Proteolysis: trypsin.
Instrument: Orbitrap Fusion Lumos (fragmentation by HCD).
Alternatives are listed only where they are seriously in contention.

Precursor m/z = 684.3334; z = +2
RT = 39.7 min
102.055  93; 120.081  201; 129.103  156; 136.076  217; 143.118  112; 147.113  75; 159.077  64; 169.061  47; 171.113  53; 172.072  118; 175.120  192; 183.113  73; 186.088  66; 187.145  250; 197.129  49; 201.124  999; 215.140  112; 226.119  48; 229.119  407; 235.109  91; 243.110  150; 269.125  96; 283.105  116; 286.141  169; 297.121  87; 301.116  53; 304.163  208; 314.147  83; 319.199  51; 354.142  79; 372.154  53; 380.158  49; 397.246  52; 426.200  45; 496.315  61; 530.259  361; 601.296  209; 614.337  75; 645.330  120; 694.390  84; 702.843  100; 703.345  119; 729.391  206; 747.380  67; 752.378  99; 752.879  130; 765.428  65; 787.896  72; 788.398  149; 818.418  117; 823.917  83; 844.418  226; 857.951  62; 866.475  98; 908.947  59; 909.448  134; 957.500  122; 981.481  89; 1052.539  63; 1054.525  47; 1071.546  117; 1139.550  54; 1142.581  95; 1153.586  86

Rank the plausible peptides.
DLGTYANWQATK (99%)

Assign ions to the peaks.
147.113: y1 +K; 319.199: y3 +AT; 747.380: y6 +NWQ; 818.418: y7 +A; 981.481: y8 +Y; 1139.550: y10 +GT; 229.119: b2 +DL; 286.141: b3 +G; 129.103: y1-H2O; 201.124: a2; 136.076: imm Y

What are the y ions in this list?
y1, y3, y6, y7, y8 and y10.

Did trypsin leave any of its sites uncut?
None present.

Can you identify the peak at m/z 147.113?
It is y1 at m/z 147.113: the last residue (K), charge 1+.